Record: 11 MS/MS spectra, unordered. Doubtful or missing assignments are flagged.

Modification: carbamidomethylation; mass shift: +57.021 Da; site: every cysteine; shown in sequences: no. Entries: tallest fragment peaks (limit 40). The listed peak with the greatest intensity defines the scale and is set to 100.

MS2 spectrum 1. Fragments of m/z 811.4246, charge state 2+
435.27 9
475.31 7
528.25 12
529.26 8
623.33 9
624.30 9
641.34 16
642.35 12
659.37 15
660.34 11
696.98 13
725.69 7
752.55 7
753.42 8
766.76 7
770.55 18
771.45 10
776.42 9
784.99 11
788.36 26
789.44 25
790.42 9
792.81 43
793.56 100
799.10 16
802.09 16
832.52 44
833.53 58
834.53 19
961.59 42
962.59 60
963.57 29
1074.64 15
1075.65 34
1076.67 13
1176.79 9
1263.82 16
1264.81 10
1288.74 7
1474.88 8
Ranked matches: {"DLESTLEPIFAAWK isolated at M+2": "probable"}
Bond coverage: 4 of 13 | Taxon: Chlamydomonas reinhardtii
Annotation:
y(4) 475.31
y(7) +PIF 832.52
y(8) +E 961.59
y(9) +L 1074.64
b(6) 659.37
b(7) +E 788.36
b(5)-H2O 528.25
b(6)-H2O 641.34

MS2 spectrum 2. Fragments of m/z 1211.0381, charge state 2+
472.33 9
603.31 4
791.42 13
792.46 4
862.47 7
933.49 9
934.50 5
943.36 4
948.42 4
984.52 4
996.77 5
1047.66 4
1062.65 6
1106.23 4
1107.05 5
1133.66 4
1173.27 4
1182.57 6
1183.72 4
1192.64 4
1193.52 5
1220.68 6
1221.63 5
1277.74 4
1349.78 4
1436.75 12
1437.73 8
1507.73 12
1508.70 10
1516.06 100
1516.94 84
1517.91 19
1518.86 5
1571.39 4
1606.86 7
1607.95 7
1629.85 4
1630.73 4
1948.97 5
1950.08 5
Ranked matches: {"GGGGGSSGPAEVASESAEAASTMPAER isolated at M+1": "probable"}
Bond coverage: 12 of 26 | Taxon: Chlamydomonas reinhardtii
Annotation:
y(4) 472.33
y(5) +M 603.31
y(7) +ST 791.42
y(8) +A 862.47
y(9) +A 933.49
y(10) +E 1062.65
y(11) +A 1133.66
y(12) +S 1220.68
y(13) +E 1349.78
y(14) +S 1436.75
y(15) +A 1507.73
y(16) +V 1606.86
b(13) 984.52
b(20) 1629.85
b(23) +STM 1948.97
y(26)-H2O²⁺ 1173.27
b(15)-H2O 1182.57
y(7) isotope 792.46
y(9) isotope 934.50
b(15)-H2O isotope 1183.72
y(12) isotope 1221.63
y(14) isotope 1437.73
y(15) isotope 1508.70
y(16) isotope 1607.95
b(20) isotope 1630.73
b(23) isotope 1950.08

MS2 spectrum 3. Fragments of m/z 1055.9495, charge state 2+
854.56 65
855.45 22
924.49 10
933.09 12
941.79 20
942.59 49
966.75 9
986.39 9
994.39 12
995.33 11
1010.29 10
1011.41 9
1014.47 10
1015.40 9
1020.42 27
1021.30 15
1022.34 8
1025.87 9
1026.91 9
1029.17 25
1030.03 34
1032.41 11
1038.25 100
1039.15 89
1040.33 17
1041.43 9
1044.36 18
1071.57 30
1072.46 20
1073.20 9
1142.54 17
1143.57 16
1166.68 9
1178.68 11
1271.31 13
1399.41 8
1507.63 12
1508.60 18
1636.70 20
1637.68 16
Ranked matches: {"N[Deamidated]M[Oxidation]LVESDYAGDDYDLFAR": "likely"}
Annotation:
y(8) 1014.47
y(9) +G 1071.57
y(10) +A 1142.54
y(13) +SDY 1507.63
y(14) +E 1636.70
y(9) isotope 1072.46
y(14) isotope 1637.68

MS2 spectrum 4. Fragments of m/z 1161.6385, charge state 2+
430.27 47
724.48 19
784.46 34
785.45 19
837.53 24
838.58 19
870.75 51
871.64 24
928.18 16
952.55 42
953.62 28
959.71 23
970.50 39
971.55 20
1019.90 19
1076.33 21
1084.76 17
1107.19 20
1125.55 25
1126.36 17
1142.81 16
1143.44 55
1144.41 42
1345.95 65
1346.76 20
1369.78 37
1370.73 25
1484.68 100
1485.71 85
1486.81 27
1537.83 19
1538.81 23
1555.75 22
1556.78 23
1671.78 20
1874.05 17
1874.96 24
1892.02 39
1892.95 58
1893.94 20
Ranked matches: {"VLVLILDAPACGM[Oxidation]PAPASVPSVK isolated at M+1": "possible"}
Annotation:
y(4) 430.27
y(8) 784.46
y(10) +PA 952.55
y(15) 1484.68
y(16) +A 1555.75
b(8) 837.53
b(13) 1369.78
b(15) +PA 1537.83
b(19) 1892.02
y(16)-NH3 1538.81
b(19)-H2O 1874.05
b(19)-NH3 1874.96
y(8) isotope 785.45
y(10) isotope 953.62
b(13) isotope 1370.73
y(15) isotope 1485.71
y(16) isotope 1556.78

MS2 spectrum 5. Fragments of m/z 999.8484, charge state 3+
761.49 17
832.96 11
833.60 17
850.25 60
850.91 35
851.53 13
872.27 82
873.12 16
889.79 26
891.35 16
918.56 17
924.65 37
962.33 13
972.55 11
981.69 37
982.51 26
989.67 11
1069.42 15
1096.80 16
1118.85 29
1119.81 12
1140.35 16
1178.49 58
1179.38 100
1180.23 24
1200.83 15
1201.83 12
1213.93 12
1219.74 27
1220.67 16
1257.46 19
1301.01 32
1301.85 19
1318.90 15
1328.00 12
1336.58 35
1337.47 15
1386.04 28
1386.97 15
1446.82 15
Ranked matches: {"ILVASSFSHMLNLHNLTEEVNSSQIGR isolated at M+1": "likely", "ILVASSFSHMLN[Deamidated]LHNLTEEVNSSQIGR": "unlikely"}
Annotation (best match):
y(7) 761.49
y(9) +EV 989.67
y(11) +TE 1219.74
y(13) +NL 1446.82
y(19)²⁺ 1096.80
y(20)²⁺ +S 1140.35
y(21)²⁺ +F 1213.93
y(22)²⁺ +S 1257.46
y(23)²⁺ +S 1301.01
y(24)²⁺ +A 1336.58
y(25)²⁺ +V 1386.04
b(16)²⁺ 889.79
b(19)²⁺ +TEE 1069.42
y(10) or b(20)²⁺ 1118.85
y(11) isotope 1220.67

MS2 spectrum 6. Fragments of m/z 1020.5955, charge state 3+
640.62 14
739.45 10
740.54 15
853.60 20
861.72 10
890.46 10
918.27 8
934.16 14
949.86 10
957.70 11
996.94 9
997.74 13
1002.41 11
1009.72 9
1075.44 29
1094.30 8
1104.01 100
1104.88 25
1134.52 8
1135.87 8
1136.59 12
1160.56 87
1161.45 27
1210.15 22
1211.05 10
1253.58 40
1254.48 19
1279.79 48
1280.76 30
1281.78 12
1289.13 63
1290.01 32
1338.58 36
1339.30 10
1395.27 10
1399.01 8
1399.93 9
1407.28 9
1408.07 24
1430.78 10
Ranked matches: {"KAALVASVLGVGSALGAQ[Deamidated]VVSGRPVPLSLDAR": "likely", "KAALVASVLGVGSALGAQVVSGRPVPLSLDAR isolated at M+1": "unlikely"}
Taxon: Chlamydomonas reinhardtii
Annotation (best match):
y(18)²⁺ 918.27
y(20)²⁺ +SA 997.74
y(22)²⁺ +VG 1075.44
y(23)²⁺ +G 1104.01
y(24)²⁺ +L 1160.56
y(25)²⁺ +V 1210.15
y(26)²⁺ +S 1253.58
y(27)²⁺ +A 1289.13
y(28)²⁺ +V 1338.58
y(29)²⁺ +L 1395.27
y(30)²⁺ +A 1430.78
b(8) 740.54
b(9) +L 853.60
b(11) +GV 1009.72
b(30)²⁺ 1408.07
b(13)-H2O 1135.87
b(30)-H2O²⁺ 1399.01

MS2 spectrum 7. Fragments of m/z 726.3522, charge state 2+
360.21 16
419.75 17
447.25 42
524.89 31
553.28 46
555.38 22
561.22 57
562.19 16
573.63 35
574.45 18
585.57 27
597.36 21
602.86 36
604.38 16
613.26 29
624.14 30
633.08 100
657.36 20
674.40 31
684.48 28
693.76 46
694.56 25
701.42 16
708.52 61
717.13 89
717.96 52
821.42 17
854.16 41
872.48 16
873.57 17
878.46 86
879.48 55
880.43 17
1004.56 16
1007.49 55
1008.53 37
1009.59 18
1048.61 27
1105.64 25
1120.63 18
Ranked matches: {"SVGSLEGM[Oxidation]LNSGQR isolated at M+1": "confident"}
Bond coverage: 10 of 13 | Taxon: Chlamydomonas reinhardtii
Annotation:
y(3) +GQR 360.21
y(4) +S 447.25
y(5) +N 561.22
y(6) +L 674.40
y(7) +M[Oxidation] 821.42
y(8) +G 878.46
y(9) +E 1007.49
y(10) +L 1120.63
y(11)²⁺ +S 604.38
y(12)²⁺ +G 633.08
b(10) 1004.56
y(6)-NH3 657.36
b(6)-H2O 555.38
b(9)-H2O 872.48
prec-H2O²⁺ 717.13
y(5) isotope 562.19
y(8) isotope 879.48
y(9) isotope 1008.53

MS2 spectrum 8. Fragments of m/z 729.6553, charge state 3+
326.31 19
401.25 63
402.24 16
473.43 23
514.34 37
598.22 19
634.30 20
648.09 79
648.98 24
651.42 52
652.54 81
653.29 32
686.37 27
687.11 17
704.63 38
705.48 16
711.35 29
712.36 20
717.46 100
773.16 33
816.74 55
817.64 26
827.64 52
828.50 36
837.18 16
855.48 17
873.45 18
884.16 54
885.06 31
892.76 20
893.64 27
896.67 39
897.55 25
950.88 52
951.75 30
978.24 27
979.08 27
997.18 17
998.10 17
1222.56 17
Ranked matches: {"ETYCSHIGYEYMHIPER isolated at M+2": "confident"}
Bond coverage: 11 of 16 | Taxon: Chlamydomonas reinhardtii
Annotation:
y(3) +PER 401.25
y(4) +I 514.34
y(5) +H 651.42
y(5)²⁺ 326.31
y(7)²⁺ +YM 473.43
y(10)²⁺ +GYE 648.09
y(11)²⁺ +I 704.63
y(12)²⁺ +H 773.16
y(13)²⁺ +S 816.74
y(14)²⁺ +C 896.67
y(14)³⁺ 598.22
y(15)²⁺ +Y 978.24
y(15)³⁺ 652.54
y(16)³⁺ +T 686.37
b(14)²⁺ 892.76
y(5)-NH3 634.30
b(7)-H2O 873.45
b(10)-H2O 1222.56
b(13)-H2O²⁺ 827.64
b(14)-H2O²⁺ 884.16
b(16)-H2O²⁺ 997.18
y(3) isotope 402.24

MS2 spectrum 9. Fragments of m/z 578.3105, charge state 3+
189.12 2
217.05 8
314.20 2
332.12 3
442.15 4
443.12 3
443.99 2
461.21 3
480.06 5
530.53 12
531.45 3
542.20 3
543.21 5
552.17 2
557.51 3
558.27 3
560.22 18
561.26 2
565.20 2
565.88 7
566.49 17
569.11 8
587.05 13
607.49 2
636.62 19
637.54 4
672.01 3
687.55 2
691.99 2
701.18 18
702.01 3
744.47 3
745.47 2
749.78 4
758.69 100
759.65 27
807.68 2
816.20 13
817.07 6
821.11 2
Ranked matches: {"TDDEVLTTLHSLLFK isolated at M+1": "confident"}
Bond coverage: 7 of 14 | Taxon: Chlamydomonas reinhardtii
Annotation:
y(6) 744.47
y(9)²⁺ +TTL 530.53
y(10)²⁺ +L 587.05
y(11)²⁺ +V 636.62
y(12)²⁺ +E 701.18
y(13)²⁺ +D 758.69
y(14)²⁺ +D 816.20
b(2) +TD 217.05
b(3) +D 332.12
b(4) +E 461.21
b(5) +V 560.22
b(5)-H2O 542.20
a(2) 189.12
b(5) isotope 561.26
y(6) isotope 745.47

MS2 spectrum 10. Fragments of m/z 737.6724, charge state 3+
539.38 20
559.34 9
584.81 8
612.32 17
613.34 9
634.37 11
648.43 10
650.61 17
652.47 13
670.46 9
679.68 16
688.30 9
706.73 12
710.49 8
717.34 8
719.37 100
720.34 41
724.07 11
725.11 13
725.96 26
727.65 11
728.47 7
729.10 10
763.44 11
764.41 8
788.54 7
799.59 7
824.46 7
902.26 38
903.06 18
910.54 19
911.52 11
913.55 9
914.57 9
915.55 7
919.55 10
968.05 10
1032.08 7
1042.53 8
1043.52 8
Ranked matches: {"APQPAFDWEQEFENLMEK isolated at M+2": "probable"}
Bond coverage: 8 of 17 | Taxon: Chlamydomonas reinhardtii
Annotation:
y(5) 634.37
y(6) +E 763.44
y(7) +F 910.54
y(12)²⁺ 799.59
b(6) 612.32
b(8) +DW 913.55
b(9) +E 1042.53
b(11)²⁺ +QE 650.61
b(12)²⁺ +F 724.07
b(13)²⁺ +E 788.54
b(15)²⁺ +NL 902.26
b(17)²⁺ +ME 1032.08
b(7)-NH3 710.49
b(6) isotope 613.34
y(7) isotope 911.52

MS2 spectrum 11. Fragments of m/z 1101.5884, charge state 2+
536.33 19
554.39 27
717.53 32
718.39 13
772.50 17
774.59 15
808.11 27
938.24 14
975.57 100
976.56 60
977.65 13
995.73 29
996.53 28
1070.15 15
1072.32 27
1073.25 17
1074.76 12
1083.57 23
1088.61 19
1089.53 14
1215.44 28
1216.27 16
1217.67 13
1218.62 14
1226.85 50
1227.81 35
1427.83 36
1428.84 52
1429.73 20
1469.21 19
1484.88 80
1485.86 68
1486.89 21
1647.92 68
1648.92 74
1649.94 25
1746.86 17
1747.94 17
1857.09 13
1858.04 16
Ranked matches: {"VINKVYGPIEIPCTGSQPTK isolated at M+1": "confident"}
Bond coverage: 9 of 19 | Taxon: Chlamydomonas reinhardtii
Annotation:
y(9) 975.57
y(10) +I 1088.61
y(11) +E 1217.67
y(13) +PI 1427.83
y(14) +G 1484.88
y(15) +Y 1647.92
y(16) +V 1746.86
y(17)²⁺ +K 938.24
b(5) 554.39
b(6) +Y 717.53
b(7) +G 774.59
b(11) 1226.85
b(17) 1857.09
y(17)-NH3 1858.04
y(9) isotope 976.56
y(10) isotope 1089.53
b(11) isotope 1227.81
y(14) isotope 1485.86
y(15) isotope 1648.92
y(16) isotope 1747.94

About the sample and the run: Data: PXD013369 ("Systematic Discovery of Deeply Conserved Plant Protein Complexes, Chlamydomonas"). Sample organism: Chlamydomonas reinhardtii. Proteolysis: trypsin. Low-resolution MS/MS; allow 0.5 m/z on fragment masses.